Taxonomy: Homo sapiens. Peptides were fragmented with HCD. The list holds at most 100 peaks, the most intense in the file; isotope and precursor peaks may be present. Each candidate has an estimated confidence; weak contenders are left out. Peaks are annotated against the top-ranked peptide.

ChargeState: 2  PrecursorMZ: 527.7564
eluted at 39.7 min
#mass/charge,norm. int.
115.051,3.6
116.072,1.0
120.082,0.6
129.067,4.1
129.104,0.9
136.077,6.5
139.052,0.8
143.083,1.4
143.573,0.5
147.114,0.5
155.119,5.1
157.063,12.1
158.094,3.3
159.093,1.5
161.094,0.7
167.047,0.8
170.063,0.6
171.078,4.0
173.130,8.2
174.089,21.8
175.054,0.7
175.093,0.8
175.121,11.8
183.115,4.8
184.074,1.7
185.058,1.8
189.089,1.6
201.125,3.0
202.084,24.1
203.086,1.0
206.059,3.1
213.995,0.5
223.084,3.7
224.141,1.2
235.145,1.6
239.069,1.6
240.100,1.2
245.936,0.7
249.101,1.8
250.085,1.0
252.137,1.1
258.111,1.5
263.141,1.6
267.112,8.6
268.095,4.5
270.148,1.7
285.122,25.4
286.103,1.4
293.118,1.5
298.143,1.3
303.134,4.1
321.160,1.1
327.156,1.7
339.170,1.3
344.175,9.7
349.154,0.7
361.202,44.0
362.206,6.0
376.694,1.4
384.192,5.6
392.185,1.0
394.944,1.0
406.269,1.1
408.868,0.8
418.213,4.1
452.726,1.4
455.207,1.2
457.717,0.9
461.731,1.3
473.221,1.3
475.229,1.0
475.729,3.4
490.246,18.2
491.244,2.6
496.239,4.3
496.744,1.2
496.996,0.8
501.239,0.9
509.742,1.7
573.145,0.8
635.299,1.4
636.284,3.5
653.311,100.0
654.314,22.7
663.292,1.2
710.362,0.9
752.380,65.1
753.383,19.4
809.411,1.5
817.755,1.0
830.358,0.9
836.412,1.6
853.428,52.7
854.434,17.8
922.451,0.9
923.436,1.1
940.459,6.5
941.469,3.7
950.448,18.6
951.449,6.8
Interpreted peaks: y1 at 175.121, y2 at 361.202, y3 at 490.246, y4 at 653.311, y4 2+ at 327.156, y5 at 752.380, y5 2+ at 376.694, y6 at 853.428, y7 at 940.459, b2 at 202.084, b3 at 303.134, y1-NH3 at 158.094, y2-NH3 at 344.175, y3-NH3 at 473.221, y4-H2O at 635.299, y4-NH3 at 636.284, y6-H2O 2+ at 418.213, y7-H2O at 922.451, y7-NH3 at 923.436, y7-H2O 2+ at 461.731, b2-H2O at 184.074, b2-NH3 at 185.058, b3-H2O at 285.122, b3-NH3 at 286.103, b4-H2O at 384.192, a2 at 174.089, ST-CO internal at 161.094, ST-H2O internal at 171.078, TV-CO internal at 173.130, TV-H2O internal at 183.115, ST internal at 189.089, TV internal at 201.125, VY-CO internal at 235.145, VY internal at 263.141, YE internal at 293.118, VYE internal at 392.185, Imm-Y at 136.077, Imm-W at 159.093, a2 isotope at 175.093, b2 isotope at 203.086, y2 isotope at 362.206, y3 isotope at 491.244, y4 isotope at 654.314, y5 isotope at 753.383, y6 isotope at 854.434, y7 isotope at 941.469
Proposed peptides: {"NSTVYEWR": "99%"}
Theoretical neutral mass: 1053.4880 Da; Precursor error: +9.7 ppm; Explained intensity: 81%; Bonds covered: 7 of 7; Protein: CDK5 regulatory subunit-associated protein 3 (CDK5RAP3, Q96JB5); Position in protein: 235-242; Observed mass: 1053.498 Da; Residues whose order the peaks leave open: none